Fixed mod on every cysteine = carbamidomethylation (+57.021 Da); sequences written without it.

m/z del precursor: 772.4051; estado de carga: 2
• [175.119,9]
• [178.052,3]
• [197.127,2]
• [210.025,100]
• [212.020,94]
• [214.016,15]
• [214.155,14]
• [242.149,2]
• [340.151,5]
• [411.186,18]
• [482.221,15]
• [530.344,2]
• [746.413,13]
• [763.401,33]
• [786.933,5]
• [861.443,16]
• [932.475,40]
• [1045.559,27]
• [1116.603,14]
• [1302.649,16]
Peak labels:
* 175.119 = y1
* 530.344 = y4
* 746.413 = y6
* 861.443 = y7
* 932.475 = y8
* 1045.559 = y9
* 1116.603 = y10
* 1302.649 = y12
* 242.149 = b2
* 340.151 = b3-NH3
* 411.186 = b4-NH3
* 482.221 = b5-NH3
* 214.155 = a2
* 763.401 = precursor-H2O++
Rank 1: QLDAALADTDNLKR
Certainty: very strong
Theoretical neutral mass: 1542.8002 Da | From protein: Methyl-accepting chemotaxis protein McpS (mcpS, Q88E10) | Protein's organism: Pseudomonas putida | Neutral mass: 1542.796 Da

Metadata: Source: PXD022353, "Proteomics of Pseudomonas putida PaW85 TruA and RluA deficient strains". Sample: Pseudomonas putida KT2440. The sample: strain: PaW85 (KT2440 isogenic); material: whole cells; genotype: rluA deletion; medium: M9 glucose + casamino acids; time: mid-log phase. Protease: trypsin. Spectra were acquired on LTQ Orbitrap XL.